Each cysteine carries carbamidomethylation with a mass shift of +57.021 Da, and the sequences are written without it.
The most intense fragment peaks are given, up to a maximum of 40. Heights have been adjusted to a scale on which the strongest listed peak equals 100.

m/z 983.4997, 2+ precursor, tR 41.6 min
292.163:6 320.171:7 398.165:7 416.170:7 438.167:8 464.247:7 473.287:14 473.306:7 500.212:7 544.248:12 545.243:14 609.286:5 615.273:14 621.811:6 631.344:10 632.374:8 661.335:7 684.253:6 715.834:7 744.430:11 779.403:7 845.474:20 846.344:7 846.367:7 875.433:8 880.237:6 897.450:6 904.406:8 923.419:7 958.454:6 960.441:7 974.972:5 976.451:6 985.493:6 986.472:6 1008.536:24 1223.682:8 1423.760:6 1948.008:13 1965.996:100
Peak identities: 398.165 -> b4-H2O, 416.170 -> b4, 473.287 -> y4, 615.273 -> b7, 631.344 -> y6, 744.430 -> y7, 845.474 -> y8, 897.450 -> y17²⁺, 958.454 -> b10, 974.972 -> precursor-NH3²⁺, 1008.536 -> y9
Call: TAQDGAAETLYTLGTAINR [0.90]
Mods: none
Monoisotopic mass: 1964.9803 Da
Precursor error: +2.3 ppm
Share of listed intensity explained: 29%
Cleavages seen: 8 of 18
From protein: TPR domain protein (BruAb1_0425, Q57EW3)
Location: 278-296
Residues whose order the peaks leave open: T1-A2, Q3-D4, G5-A7, E8-L10, G14-T15, A16-R19

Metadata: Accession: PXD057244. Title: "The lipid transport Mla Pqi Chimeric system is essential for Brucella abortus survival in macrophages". Source organism: Brucella abortus. The sample was digested using trypsin. Instrument = timsTOF Pro.